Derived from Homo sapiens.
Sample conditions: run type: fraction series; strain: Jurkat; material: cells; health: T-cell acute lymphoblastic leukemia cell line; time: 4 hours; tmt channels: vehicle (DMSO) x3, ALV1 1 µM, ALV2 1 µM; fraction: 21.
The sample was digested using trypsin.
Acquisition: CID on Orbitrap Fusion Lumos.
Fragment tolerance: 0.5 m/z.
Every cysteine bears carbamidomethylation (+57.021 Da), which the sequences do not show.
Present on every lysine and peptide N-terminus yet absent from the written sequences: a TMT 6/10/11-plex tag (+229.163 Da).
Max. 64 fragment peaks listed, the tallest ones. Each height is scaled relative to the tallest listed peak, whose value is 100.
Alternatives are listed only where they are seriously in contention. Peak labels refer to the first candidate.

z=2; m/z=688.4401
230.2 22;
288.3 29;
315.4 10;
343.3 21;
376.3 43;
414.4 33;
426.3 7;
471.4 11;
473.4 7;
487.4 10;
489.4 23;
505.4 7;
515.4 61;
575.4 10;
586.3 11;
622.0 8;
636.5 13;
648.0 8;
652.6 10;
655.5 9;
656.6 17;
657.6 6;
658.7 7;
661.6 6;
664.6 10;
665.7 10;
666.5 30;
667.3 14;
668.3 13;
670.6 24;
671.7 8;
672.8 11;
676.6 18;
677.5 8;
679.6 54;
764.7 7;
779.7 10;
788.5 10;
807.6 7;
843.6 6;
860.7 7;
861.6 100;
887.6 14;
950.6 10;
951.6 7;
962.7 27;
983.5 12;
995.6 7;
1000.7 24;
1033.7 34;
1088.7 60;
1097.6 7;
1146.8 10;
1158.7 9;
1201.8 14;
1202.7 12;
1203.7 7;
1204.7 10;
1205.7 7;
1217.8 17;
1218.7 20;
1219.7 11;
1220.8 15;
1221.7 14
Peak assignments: 376.3 [y1 +K]; 489.4 [y2 +I]; 636.5 [y3 +F]; 764.7 [y4 +Q]; 861.6 [y5 +P]; 962.7 [y6 +T]; 1033.7 [y7 +A]; 343.3 [b1 +L]; 414.4 [b2 +A]; 515.4 [b3 +T]; 887.6 [b6 +PQF]; 1000.7 [b7 +I]; 471.4 [y2-H2O]; 843.6 [y5-H2O]; 315.4 [a1]; 487.4 [a3]; 679.6 [precursor-H2O++]
Peptide: LATPQFIK, 50% or LATPQFLK, 50%
Leucine and isoleucine cannot be told apart here.